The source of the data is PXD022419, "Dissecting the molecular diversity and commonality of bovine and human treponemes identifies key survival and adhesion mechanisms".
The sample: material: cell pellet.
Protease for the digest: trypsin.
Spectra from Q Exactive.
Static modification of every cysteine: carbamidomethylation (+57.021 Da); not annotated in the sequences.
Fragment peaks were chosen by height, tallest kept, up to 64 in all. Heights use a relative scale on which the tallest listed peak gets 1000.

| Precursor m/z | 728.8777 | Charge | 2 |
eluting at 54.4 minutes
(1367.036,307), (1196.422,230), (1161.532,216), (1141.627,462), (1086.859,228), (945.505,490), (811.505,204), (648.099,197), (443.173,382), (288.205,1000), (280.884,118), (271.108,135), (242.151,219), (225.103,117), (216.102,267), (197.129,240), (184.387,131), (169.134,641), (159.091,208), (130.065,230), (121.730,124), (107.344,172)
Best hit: WEPVAQTELDLR
Match confidence: probable, 90%
Modifications: none | Molecular formula: C65H101N17O21 | Error: +3.5 ppm | Residues whose order the peaks leave open: W1-E2, P3-V4, A5-D10, L11-R12
Peak identities:
(1367.036,307) "?", (1196.422,230) "?", (1161.532,216) "?", (1141.627,462) "y10", (1086.859,228) "?", (945.505,490) "y8", (811.505,204) "?", (648.099,197) "?", (443.173,382) "?", (288.205,1000) "y2", (280.884,118) "?", (271.108,135) "?", (242.151,219) "?", (225.103,117) "?", (216.102,267) "?", (197.129,240) "?", (184.387,131) "?", (169.134,641) "?", (159.091,208) "Imm-W", (130.065,230) "?", (121.730,124) "?", (107.344,172) "?"